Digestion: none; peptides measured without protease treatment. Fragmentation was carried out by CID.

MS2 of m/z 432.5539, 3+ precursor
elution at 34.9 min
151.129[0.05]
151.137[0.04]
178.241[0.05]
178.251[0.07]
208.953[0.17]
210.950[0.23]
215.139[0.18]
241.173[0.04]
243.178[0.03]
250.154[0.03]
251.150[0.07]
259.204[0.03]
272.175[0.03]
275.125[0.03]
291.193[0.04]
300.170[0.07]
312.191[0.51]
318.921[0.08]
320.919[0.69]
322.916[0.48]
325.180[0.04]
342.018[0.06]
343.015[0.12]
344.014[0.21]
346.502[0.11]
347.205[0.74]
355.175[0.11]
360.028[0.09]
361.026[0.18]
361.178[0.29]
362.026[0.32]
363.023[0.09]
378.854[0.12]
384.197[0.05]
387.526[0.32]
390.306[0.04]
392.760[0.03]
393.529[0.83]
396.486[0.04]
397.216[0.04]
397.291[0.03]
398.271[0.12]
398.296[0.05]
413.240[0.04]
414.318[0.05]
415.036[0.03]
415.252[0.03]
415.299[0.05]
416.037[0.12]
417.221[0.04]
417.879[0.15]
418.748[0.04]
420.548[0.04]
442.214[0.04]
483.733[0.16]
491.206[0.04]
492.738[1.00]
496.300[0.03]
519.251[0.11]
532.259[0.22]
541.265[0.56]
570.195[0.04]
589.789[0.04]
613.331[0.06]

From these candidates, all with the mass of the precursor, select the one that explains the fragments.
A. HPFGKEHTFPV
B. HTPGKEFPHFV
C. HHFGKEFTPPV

The answer is C. Matches among the b and y ions: 3 for A, 1 for B and 8 for C.

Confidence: very likely, 85%
Peaks accounted for: 215.139 is y2, 275.125 is b2, 312.191 is y3, 413.240 is y4, 442.214 is b7(2+), 483.733 is b8-18(2+), 492.738 is b8(2+), 532.259 is b9-18(2+), 541.265 is b9(2+), 589.789 is b10(2+)